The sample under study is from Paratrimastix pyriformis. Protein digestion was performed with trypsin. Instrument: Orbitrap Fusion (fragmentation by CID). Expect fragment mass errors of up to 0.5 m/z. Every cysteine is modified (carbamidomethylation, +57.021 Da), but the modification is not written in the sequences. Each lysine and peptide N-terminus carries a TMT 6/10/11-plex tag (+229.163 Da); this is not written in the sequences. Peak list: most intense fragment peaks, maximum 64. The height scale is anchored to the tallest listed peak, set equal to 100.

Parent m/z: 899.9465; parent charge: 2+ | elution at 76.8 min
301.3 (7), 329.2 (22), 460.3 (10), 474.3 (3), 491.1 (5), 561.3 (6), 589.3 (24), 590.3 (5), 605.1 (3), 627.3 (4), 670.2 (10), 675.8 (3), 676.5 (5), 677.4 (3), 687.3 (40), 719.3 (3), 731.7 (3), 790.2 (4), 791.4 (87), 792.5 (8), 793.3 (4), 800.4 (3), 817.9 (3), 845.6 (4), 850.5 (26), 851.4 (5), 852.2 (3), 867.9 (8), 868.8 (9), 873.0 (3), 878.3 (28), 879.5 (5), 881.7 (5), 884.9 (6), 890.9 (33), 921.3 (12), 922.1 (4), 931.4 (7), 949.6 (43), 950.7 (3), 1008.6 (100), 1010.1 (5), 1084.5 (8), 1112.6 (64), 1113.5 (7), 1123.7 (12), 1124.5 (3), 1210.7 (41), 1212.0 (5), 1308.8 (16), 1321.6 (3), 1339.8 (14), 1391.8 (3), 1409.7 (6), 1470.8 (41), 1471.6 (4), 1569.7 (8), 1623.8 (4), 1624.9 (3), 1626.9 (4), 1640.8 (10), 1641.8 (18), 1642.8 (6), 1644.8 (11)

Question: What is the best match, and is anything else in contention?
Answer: VMESDSAYPVTSQR (0.99)

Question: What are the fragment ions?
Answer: 301.3 is a1, 329.2 is b1, 460.3 is b2, 474.3 is y4-NH3, 561.3 is a3, 589.3 is b3, 670.2 is y12++ or y6-NH3, 676.5 is b4, 677.4 is b4 13C, 687.3 is y6, 791.4 is b5, 792.5 is b5 13C, 850.5 is y7 or a6, 878.3 is b6, 890.9 is parent-H2O++, 921.3 is y8, 922.1 is y8 13C, 931.4 is b7-H2O, 949.6 is b7, 950.7 is b7 13C, 1008.6 is y9, 1084.5 is a8, 1112.6 is b8, 1113.5 is b8 13C, 1123.7 is y10, 1210.7 is y11, 1308.8 is b10, 1321.6 is y12-H2O, 1339.8 is y12, 1391.8 is b11-H2O, 1409.7 is b11, 1470.8 is y13, 1471.6 is y13 13C